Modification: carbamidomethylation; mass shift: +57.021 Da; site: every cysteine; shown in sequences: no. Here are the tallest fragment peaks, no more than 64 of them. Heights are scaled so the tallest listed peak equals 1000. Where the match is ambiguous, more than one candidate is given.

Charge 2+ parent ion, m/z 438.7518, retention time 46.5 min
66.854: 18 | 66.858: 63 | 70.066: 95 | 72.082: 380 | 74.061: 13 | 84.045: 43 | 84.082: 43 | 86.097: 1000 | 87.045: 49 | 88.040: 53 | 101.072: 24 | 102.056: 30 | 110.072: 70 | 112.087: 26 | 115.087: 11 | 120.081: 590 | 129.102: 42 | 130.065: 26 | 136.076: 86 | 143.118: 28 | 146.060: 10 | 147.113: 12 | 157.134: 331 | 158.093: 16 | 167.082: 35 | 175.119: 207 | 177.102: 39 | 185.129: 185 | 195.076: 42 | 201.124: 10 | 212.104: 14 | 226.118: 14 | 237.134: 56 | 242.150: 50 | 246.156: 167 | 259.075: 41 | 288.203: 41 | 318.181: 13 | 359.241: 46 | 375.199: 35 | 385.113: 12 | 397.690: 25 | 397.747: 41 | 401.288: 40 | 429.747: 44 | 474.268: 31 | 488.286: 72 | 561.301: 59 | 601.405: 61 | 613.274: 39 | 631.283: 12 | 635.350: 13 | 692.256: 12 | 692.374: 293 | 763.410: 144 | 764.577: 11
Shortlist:
1) LAGFIEAR - 0.99
Precursor error: +2.9 ppm | Cleavages seen: 7 of 7 | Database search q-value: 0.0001
Explained peaks: 84.045: E-H2O immonium, 86.097: L/I immonium, 102.056: E immonium, 112.087: R-NH3 immonium, 120.081: F immonium, 157.134: a2, 158.093: y1-NH3, 175.119: y1, 185.129: b2, 242.150: b3, 246.156: y2, 318.181: y5++, 375.199: y3, 429.747: p-H2O++, 488.286: y4, 635.350: y5, 692.374: y6, 763.410: y7

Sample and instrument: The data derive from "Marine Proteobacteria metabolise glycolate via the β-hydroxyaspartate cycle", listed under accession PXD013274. Sample species: Paracoccus denitrificans PD1222. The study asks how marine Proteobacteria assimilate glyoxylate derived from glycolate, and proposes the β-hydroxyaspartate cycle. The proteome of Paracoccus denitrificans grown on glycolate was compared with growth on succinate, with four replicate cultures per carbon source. The sample: strain: PD1222; material: cells; time: mid-exponential phase; extract: SDS lysate, tryptic peptides (SP3). The peptides result from digestion with trypsin. Spectrometer: Q Exactive.